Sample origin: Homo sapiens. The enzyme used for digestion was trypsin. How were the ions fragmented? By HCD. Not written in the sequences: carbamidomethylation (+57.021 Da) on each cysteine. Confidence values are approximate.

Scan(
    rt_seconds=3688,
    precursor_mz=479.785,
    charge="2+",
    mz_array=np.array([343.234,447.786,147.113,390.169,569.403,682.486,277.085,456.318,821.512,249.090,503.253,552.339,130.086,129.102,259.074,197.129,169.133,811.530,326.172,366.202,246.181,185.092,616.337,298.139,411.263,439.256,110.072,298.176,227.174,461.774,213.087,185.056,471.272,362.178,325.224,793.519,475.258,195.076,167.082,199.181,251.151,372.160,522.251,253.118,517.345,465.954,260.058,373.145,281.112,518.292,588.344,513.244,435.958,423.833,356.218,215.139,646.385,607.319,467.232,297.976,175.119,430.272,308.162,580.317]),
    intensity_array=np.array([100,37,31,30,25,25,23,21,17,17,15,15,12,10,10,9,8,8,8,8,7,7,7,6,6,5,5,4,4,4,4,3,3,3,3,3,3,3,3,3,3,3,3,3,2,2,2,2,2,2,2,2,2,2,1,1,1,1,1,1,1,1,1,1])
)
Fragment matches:
m/z 147.113: y1 +K
m/z 246.181: y2 +V
m/z 343.234: y3 +P
m/z 456.318: y4 +I
m/z 569.403: y5 +L
m/z 682.486: y6 +L
m/z 811.530: y7 +E
m/z 277.085: b2 +M[Oxidation]E
m/z 390.169: b3 +L
m/z 503.253: b4 +L
m/z 616.337: b5 +I
m/z 129.102: y1-18
m/z 130.086: y1-17
m/z 325.224: y3-18
m/z 793.519: y7-18
m/z 213.087: b2-64
m/z 259.074: b2-18
m/z 326.172: b3-64
m/z 372.160: b3-18
m/z 439.256: b4-64
m/z 552.339: b5-64
m/z 249.090: a2
m/z 362.178: a3
m/z 475.258: a4
m/z 588.344: a5
m/z 447.786: parent-64^2
m/z 471.272: parent-17^2
m/z 169.133: internal-PV-28
m/z 197.129: internal-PV
m/z 199.181: internal-LL-28
m/z 227.174: internal-LL
m/z 356.218: internal-ELL
Peptide: M[Oxidation]ELLIPVK
Reliability: very high, 99%
Mods: oxidation on M1
Matched intensity: 82%
Bonds covered: 7 of 7
Protein: Serine/threonine-protein kinase PDIK1L (PDIK1L, Q8N165)
Residues: 289-296
Protein's organism: Homo sapiens
Observed mass: 957.555 Da
Residues whose order the peaks leave open: none